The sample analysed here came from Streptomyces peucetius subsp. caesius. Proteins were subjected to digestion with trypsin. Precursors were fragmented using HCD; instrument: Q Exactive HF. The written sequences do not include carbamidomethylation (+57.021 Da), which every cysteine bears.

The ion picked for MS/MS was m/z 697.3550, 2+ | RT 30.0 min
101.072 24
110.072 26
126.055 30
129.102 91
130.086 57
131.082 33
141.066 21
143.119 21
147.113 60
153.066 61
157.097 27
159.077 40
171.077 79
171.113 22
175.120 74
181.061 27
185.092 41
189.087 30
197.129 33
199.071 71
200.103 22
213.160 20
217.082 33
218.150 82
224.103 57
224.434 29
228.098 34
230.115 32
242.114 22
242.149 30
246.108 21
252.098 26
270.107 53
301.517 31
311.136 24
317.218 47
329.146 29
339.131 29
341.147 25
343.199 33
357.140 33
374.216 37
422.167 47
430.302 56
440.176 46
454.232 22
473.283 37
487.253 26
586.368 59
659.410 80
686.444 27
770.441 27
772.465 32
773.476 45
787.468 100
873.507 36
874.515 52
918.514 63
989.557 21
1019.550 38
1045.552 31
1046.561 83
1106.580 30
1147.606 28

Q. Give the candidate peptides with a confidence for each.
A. ESASTMQTQLVAK (0.99)

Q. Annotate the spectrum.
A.
- y1, 147.11
- y2, 218.15
- y3, 317.22
- y4, 430.30
- y6, 659.41
- y7, 787.47
- y8, 918.51
- y9, 1019.55
- y10, 1106.58
- b2, 217.08
- y1-H2O, 129.10
- y1-NH3, 130.09
- y7-NH3, 770.44
- b2-H2O, 199.07
- b3-H2O, 270.11
- b4-H2O, 357.14
- a2, 189.09
- int. SAS-H2O, 228.10
- int. SAS, 246.11
- int. TQL, 343.20
- imm Q, 101.07

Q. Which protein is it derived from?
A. Tellurite resistance TerB family protein (OGH68_17955, A0ABY6I864), residues 9 to 21.

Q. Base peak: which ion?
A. Ion y7 is the peak at m/z 787.468: the last 7 residues (QTQLVAK), charge 1+.

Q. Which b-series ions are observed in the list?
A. b2.

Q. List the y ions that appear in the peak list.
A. y1, y2, y3, y4, y6, y7, y8, y9 and y10.